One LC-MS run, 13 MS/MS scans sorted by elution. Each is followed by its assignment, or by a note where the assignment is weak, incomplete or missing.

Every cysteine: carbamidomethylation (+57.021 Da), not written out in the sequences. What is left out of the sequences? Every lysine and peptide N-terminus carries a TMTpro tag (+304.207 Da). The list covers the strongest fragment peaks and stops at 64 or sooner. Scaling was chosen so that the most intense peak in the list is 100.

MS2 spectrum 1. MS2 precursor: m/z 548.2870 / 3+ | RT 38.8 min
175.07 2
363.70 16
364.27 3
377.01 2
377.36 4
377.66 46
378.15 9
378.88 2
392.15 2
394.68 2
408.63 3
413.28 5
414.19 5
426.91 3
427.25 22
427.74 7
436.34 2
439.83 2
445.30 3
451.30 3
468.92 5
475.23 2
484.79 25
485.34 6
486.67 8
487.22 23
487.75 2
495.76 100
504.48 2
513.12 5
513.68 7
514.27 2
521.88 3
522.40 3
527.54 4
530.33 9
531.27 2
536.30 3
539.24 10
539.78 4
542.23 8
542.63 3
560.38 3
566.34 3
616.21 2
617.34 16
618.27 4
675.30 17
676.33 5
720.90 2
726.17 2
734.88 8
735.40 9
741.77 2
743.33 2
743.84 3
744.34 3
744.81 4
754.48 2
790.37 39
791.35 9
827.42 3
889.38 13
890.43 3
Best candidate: SPAGHVN(+0.98)GNTLDR
Estimated probability: 99%
PTMs: deamidation on N7 | Cleavages seen: 6 of 12 | Stretches of unproven order: S1-A3, G8-D12
Marked peaks: a1 at 364.27, b5(2+) at 377.66, b6(2+) at 427.25, y8(2+) at 445.30, b7(2+) at 484.79, y4-NH3 at 487.22, b3 at 560.38, b4 at 617.34, y6 at 675.30, y6 iso1 at 676.33, b12(2+) at 734.88, b5 at 754.48, y7 at 790.37, y7 iso1 at 791.35, y8 at 889.38, y8 iso1 at 890.43

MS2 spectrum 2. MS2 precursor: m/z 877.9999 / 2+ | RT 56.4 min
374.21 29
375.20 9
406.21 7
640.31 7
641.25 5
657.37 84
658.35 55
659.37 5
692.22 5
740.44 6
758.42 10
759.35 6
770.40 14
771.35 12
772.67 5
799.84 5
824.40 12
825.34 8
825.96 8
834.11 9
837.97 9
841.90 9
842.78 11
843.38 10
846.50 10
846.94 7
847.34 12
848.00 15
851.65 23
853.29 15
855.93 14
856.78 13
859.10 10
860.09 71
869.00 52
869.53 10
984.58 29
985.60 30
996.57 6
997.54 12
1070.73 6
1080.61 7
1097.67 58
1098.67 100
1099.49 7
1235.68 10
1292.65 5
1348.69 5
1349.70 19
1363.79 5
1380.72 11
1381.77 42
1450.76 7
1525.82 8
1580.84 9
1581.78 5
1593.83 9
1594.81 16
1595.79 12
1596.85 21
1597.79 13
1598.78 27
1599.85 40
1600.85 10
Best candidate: TGGHTLLIPADAQ(+0.98)R
Estimated probability: 75%
Marked peaks: y3 at 375.20, b1 at 406.21, b4 at 657.37, y6 at 658.35, y6 iso1 at 659.37, b5-H2O at 740.44, b5 at 758.42, b5 iso1 at 759.35, p-H2O(2+) at 869.00, b7 at 984.58, y9 at 997.54, y10-H2O at 1080.61, b8 at 1097.67, y10 at 1098.67, y10 iso1 at 1099.49, y11 at 1235.68, y12 at 1292.65, y13 at 1349.70, b11-NH3 at 1363.79, b11 at 1380.72, b13 at 1580.84, b13 iso1 at 1581.78

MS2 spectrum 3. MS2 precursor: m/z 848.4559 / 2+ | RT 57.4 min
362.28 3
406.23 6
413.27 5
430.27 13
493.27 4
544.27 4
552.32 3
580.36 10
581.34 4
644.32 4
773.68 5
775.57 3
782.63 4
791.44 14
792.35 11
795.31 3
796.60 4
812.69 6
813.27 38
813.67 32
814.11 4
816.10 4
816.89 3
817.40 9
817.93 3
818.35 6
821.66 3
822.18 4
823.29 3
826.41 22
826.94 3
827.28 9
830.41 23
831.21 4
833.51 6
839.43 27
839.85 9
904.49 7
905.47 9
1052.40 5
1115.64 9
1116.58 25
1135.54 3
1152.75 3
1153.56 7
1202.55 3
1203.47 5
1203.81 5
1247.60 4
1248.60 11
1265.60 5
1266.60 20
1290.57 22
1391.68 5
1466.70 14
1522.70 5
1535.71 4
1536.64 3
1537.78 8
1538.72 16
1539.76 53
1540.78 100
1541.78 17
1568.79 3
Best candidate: TSSPNPYTLPGTR with an M+1 precursor
Estimated probability: 85%
PTMs: only the fixed ones | Cleavages seen: 7 of 12 | Stretches of unproven order: P4-N5, P6-Y7, P10-R13
Marked peaks: b1 at 406.23, y4-NH3 at 413.27, y4 at 430.27, b2 at 493.27, a3 at 552.32, b3 at 580.36, b3 iso1 at 581.34, y6 at 644.32, b5 at 791.44, p-NH3(2+) at 839.85, y8 at 904.49, y10 at 1115.64, b8-NH3 at 1135.54, b8 at 1152.75, y11 at 1202.55, b9-H2O at 1247.60, b9-NH3 at 1248.60, b9 at 1265.60, a11 at 1391.68

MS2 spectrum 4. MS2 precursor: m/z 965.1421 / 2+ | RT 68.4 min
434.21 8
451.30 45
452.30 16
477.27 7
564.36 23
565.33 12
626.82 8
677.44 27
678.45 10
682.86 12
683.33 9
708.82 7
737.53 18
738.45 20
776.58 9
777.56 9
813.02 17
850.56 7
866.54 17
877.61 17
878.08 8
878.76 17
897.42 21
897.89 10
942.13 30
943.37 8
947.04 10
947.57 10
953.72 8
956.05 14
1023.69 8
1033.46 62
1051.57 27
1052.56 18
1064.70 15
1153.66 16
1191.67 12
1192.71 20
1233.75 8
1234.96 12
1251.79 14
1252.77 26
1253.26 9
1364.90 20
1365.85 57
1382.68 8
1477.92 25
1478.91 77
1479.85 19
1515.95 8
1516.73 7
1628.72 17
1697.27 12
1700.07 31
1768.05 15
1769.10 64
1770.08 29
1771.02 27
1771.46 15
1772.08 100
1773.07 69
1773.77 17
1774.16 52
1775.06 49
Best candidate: KQSVTVLLK with an M+1 precursor
Estimated probability: 80%
Other candidates: KQ(+0.98)SVTVLLK - 20%
Either deamidation, or the instrument picked a heavier isotope.
Marked peaks (top candidate): y1-NH3 at 434.21, y1 at 451.30, y1 iso1 at 452.30, y2 at 564.36, y3 at 677.44, y3 iso1 at 678.45, b7(2+) at 682.86, b1 at 737.53, y4 at 776.58, y5 at 877.61, a4 at 1023.69, b4 at 1051.57, b4 iso1 at 1052.56, y8 at 1191.67, b6-H2O at 1233.75, b6 at 1251.79, b7 at 1364.90, b8 at 1477.92

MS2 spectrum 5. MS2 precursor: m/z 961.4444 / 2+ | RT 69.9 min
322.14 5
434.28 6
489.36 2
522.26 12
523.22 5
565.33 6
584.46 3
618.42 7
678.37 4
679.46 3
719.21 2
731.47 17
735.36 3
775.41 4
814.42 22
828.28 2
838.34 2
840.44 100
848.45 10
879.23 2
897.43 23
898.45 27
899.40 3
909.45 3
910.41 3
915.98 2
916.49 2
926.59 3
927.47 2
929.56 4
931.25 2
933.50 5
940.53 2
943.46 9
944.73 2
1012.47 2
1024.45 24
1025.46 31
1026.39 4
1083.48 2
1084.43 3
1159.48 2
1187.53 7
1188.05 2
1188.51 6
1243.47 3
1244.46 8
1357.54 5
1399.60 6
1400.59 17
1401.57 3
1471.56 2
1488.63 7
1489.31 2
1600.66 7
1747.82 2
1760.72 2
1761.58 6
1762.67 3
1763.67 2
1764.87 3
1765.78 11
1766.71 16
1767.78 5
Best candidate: EMICADYPDAEFR with an M+1 precursor
Estimated probability: 99%
PTMs: only the fixed ones | Cleavages seen: 9 of 12 | Stretches of unproven order: P8-D9, A10-E11, F12-R13
Marked peaks: y2 at 322.14, b1 at 434.28, y4 at 522.26, y4 iso1 at 523.22, b2 at 565.33, b3 at 678.37, y12-H2O(2+) at 735.36, b4 at 838.34, y7 at 897.43, b5 at 909.45, y8 at 1012.47, b6 at 1024.45, y9 at 1083.48, b7 at 1187.53, y10 at 1243.47, b9 at 1399.60

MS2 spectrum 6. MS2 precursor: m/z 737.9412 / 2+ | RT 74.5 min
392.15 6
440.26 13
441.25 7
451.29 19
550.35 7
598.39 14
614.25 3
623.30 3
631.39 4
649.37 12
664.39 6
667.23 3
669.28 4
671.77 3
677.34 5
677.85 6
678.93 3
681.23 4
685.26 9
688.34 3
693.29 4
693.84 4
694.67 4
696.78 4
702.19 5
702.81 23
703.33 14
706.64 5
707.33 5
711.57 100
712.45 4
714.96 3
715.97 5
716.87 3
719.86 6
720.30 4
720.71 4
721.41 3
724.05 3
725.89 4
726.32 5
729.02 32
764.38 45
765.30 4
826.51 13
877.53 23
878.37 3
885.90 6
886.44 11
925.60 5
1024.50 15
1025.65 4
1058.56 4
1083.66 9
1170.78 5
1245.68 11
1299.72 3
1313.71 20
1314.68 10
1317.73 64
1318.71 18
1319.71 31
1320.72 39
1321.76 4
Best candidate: SGTVDLFK
Estimated probability: 99%
PTMs: only the fixed ones | Cleavages seen: 6 of 7 | Stretches of unproven order: G2-T3
Marked peaks: b1 at 392.15, y1 at 451.29, b3 at 550.35, y2 at 598.39, b4-H2O at 631.39, b4 at 649.37, y3 at 711.57, y3 iso1 at 712.45, p-H2O(2+) at 729.02, b5 at 764.38, b5 iso1 at 765.30, y4 at 826.51, b6 at 877.53, b6 iso1 at 878.37, y5 at 925.60, b7 at 1024.50, b7 iso1 at 1025.65, y7 at 1083.66

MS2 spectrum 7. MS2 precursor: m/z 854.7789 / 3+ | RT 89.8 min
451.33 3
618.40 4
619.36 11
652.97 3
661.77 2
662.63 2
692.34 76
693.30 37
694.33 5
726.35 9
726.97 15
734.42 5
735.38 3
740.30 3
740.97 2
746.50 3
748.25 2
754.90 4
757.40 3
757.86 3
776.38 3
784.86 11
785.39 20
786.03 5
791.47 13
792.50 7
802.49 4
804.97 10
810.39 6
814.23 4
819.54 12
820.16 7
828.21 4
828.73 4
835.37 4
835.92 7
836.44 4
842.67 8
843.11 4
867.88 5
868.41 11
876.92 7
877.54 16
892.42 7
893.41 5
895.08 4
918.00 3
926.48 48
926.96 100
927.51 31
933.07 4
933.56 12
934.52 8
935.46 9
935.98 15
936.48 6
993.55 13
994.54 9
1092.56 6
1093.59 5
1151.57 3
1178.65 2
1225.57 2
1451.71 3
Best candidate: VVTGGTDPFGSFVTTVPAGEYR with an M+1 precursor
Estimated probability: 90%
PTMs: only the fixed ones | Cleavages seen: 7 of 21 | Stretches of unproven order: V1-T6, D7-F9, G10-F12, P17-R22
Marked peaks: y6 at 692.34, y6 iso1 at 693.30, b12-H2O(2+) at 726.35, b13(2+) at 785.39, y7 at 791.47, y7 iso1 at 792.50, b6 at 819.54, y8 at 892.42, y8 iso1 at 893.41, b16-H2O(2+) at 926.48, b16(2+) at 935.98, y9 at 993.55, y9 iso1 at 994.54, y10 at 1092.56, y10 iso1 at 1093.59, b9 at 1178.65

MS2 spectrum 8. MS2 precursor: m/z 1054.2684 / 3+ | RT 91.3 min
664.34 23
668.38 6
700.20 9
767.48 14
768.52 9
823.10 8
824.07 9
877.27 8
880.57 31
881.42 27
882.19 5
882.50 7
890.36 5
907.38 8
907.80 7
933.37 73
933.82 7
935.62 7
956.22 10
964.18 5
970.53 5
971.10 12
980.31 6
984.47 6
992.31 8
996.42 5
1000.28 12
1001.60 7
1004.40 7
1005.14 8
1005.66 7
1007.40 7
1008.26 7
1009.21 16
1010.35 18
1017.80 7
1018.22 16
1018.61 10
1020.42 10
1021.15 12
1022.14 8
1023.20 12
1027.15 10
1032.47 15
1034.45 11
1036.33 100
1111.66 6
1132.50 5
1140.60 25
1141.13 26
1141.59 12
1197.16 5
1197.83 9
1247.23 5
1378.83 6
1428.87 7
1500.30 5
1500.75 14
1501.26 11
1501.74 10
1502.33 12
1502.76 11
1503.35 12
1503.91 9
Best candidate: TYVVIPGSVFFNQQYGGGGKK with an M+2 precursor
Estimated probability: 70%
Marked peaks: b3 at 668.38, b4 at 767.48, b4 iso1 at 768.52, y10(2+) at 823.10, b5 at 880.57, b7 at 1034.45, y6 at 1111.66, y16(2+) at 1140.60

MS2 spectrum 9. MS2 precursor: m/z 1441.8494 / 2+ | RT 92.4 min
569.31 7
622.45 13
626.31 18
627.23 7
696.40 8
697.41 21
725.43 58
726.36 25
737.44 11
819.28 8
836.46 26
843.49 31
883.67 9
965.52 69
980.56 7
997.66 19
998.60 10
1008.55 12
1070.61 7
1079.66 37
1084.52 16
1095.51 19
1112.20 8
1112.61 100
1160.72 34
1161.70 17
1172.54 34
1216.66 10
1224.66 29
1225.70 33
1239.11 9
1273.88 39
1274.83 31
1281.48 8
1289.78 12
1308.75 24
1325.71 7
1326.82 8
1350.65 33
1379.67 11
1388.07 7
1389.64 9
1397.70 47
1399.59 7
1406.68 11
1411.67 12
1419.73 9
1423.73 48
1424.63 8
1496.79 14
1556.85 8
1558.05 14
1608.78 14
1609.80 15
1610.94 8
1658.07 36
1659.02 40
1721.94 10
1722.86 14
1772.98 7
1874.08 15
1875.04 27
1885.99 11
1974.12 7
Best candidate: TYGVPSVTDTLGILYNKK with an M+1 precursor
Estimated probability: 95%
PTMs: only the fixed ones | Cleavages seen: 11 of 17 | Stretches of unproven order: T1-Y2, P5-V7, L11-I13
Marked peaks: b2 at 569.31, b3 at 626.31, b3 iso1 at 627.23, a4 at 697.41, b4 at 725.43, b4 iso1 at 726.36, y2 at 883.67, y3 at 997.66, y3 iso1 at 998.60, b7 at 1008.55, y4 at 1160.72, y4 iso1 at 1161.70, b9 at 1224.66, y5 at 1273.88, y5 iso1 at 1274.83, b10 at 1325.71, y8 at 1556.85, b13 at 1608.78, b13 iso1 at 1609.80, y9 at 1658.07, y9 iso1 at 1659.02, b14 at 1721.94, y10 at 1772.98, y11 at 1874.08

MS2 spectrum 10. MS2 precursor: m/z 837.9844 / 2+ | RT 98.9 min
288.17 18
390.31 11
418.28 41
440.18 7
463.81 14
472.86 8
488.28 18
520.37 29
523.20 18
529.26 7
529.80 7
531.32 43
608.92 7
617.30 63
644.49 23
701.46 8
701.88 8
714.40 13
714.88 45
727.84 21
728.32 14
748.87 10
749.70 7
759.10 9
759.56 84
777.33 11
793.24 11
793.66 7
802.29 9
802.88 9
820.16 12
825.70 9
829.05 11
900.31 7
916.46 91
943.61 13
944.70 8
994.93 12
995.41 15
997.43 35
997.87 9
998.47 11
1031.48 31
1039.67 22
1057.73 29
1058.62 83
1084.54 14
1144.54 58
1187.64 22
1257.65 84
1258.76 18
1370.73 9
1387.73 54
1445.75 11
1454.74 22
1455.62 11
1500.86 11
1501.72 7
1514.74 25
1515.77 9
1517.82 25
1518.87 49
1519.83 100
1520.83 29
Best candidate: LIIDALDEAEIR
Estimated probability: 99%
PTMs: only the fixed ones | Cleavages seen: 9 of 11 | Stretches of unproven order: A5-L6, A9-E10
Marked peaks: y2 at 288.17, a1 at 390.31, b1 at 418.28, y4 at 488.28, b2 at 531.32, y5 at 617.30, b3 at 644.49, y6-H2O at 714.40, b4 at 759.56, p-H2O(2+) at 829.05, y8 at 916.46, b6 at 943.61, b6 iso1 at 944.70, y9 at 1031.48, b7 at 1058.62, y10 at 1144.54, b8 at 1187.64, y11 at 1257.65, b10 at 1387.73, b11 at 1500.86, b11 iso1 at 1501.72

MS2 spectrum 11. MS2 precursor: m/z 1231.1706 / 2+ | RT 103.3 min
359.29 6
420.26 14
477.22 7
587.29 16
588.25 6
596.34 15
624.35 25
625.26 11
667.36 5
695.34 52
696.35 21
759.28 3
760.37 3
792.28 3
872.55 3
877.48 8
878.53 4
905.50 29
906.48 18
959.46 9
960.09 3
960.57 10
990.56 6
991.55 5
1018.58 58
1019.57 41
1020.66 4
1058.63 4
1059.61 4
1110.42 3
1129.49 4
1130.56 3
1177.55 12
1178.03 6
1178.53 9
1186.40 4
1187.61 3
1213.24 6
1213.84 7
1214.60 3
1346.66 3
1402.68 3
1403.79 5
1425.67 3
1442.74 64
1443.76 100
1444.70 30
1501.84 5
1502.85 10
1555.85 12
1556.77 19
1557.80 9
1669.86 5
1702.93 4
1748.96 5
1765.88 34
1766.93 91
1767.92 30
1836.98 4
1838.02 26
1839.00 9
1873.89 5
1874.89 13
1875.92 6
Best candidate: DGFAPLLPDTAVSLGDLDALR with an M+1 precursor
Estimated probability: 99%
PTMs: only the fixed ones | Cleavages seen: 14 of 20 | Stretches of unproven order: P8-T10, G15-D16, L17-D18, A19-R21
Marked peaks: y3 at 359.29, b1 at 420.26, b2 at 477.22, y5 at 587.29, y5 iso1 at 588.25, a3 at 596.34, b3 at 624.35, b3 iso1 at 625.26, a4 at 667.36, b4 at 695.34, b4 iso1 at 696.35, y7 at 759.28, b5 at 792.28, y8 at 872.55, a6 at 877.48, b6 at 905.50, b6 iso1 at 906.48, y9 at 959.46, a7 at 990.56, b7 at 1018.58, b7 iso1 at 1019.57, y10 at 1058.63, y10 iso1 at 1059.61, y11 at 1129.49, y11 iso1 at 1130.56, b11 at 1402.68, y14-NH3 at 1425.67, y14 at 1442.74, b12 at 1501.84, y15 at 1555.85, y17-NH3 at 1748.96, y17 at 1765.88, y18 at 1836.98, b16 at 1873.89

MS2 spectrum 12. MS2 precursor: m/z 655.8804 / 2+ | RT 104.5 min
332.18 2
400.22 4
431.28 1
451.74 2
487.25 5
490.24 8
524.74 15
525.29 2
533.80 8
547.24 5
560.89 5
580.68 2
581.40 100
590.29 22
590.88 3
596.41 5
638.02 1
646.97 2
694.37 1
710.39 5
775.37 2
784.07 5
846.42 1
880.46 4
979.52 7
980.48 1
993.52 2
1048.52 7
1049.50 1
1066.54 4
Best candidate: ELFGEVSLL
Estimated probability: 90%
PTMs: only the fixed ones | Cleavages seen: 5 of 8 | Stretches of unproven order: E1-L2, G4-E5
Marked peaks: y3 at 332.18, b2 at 547.24, p-H2O(2+) at 646.97, b3 at 694.37, b5 at 880.46, b6 at 979.52, b6 iso1 at 980.48, b7-H2O at 1048.52, b7 at 1066.54

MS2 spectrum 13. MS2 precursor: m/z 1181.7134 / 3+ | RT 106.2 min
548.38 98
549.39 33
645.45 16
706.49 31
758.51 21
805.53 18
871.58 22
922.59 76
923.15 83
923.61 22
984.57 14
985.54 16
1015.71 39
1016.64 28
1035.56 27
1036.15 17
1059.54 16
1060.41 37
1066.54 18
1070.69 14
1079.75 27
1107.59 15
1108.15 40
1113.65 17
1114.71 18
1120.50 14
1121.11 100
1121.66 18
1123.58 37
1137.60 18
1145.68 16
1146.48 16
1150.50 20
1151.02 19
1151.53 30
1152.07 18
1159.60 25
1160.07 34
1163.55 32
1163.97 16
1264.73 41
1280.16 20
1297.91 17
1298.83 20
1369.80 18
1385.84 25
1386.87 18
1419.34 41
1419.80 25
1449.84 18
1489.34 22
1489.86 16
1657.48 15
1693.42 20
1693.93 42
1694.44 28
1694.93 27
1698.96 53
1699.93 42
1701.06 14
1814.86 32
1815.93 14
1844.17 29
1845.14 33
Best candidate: VGAILLIEALN(+0.98)KPESPLCPIVSAPK
Estimated probability: 85%
PTMs: deamidation on N11 | Cleavages seen: 14 of 24 | Stretches of unproven order: V1-I4, A9-L10, P13-E14, P16-C18, P19-I20, S22-A23, P24-K25
Marked peaks: y2 at 548.38, y2 iso1 at 549.39, b4 at 645.45, y4 at 706.49, b5 at 758.51, y5 at 805.53, b6 at 871.58, b12(2+) at 923.15, b7 at 984.57, y7 at 1015.71, y7 iso1 at 1016.64, b14(2+) at 1036.15, y14(2+) at 1066.54, b15-H2O(2+) at 1070.69, b15(2+) at 1079.75, b8 at 1113.65, y15-H2O(2+) at 1114.71, y15(2+) at 1123.58, b18(2+) at 1264.73, y18(2+) at 1280.16, b10 at 1297.91, b20(2+) at 1369.80, y10 at 1385.84, y10 iso1 at 1386.87, b21(2+) at 1419.34, y21(2+) at 1449.84, b23-H2O(2+) at 1489.34, y13 at 1698.96, y13 iso1 at 1699.93

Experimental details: organism=Streptomyces formicae. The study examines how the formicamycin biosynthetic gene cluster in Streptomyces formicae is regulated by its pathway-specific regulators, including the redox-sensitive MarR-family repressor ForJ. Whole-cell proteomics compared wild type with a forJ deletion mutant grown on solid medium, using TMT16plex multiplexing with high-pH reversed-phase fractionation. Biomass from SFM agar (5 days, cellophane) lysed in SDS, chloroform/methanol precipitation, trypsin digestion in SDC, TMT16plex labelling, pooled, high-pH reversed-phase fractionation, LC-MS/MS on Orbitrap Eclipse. Protein digestion was performed with trypsin. Instrument: Orbitrap Eclipse, CID. Fragment masses are of low resolution, good to about 0.5 m/z.